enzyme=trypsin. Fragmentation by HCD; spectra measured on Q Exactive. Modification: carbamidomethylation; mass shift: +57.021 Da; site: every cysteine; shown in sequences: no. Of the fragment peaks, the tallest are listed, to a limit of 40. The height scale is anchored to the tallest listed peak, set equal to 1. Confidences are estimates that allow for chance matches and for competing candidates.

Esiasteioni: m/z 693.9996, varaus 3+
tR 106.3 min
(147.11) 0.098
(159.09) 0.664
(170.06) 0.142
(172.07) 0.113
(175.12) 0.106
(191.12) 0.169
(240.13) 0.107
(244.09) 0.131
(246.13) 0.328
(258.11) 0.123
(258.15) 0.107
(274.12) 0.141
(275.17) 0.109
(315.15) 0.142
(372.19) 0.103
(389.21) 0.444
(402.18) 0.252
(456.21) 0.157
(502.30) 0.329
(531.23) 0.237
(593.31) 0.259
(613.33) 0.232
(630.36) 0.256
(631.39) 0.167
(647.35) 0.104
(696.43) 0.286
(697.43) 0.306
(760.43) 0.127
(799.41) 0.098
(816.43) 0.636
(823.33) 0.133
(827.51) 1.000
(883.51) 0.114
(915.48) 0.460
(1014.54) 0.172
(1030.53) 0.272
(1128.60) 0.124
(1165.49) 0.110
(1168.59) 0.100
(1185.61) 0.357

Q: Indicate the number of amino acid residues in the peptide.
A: Number of residues: 16.

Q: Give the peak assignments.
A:
| m/z | ion |
|---|---|
| 147.11 | y1 |
| 275.17 | y2 |
| 389.21 | y3 |
| 502.30 | y4 |
| 630.36 | y5 |
| 816.43 | y6 |
| 1030.53 | y8 |
| 274.12 | b2 |
| 402.18 | b3 |
| 531.23 | b4 |
| 823.33 | b6 |
| 1165.49 | b9 |
| 258.15 | y2-17 |
| 372.19 | y3-17 |
| 613.33 | y5-17 |
| 799.41 | y6-17 |
| 246.13 | a2 |
| 244.09 | internal-EN |
| 258.11 | internal-QE |
| 315.15 | internal-WQ |
| 159.09 | Imm-W |

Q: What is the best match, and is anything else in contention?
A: CLQEYENLDVWQINQK
Probability correct: 99%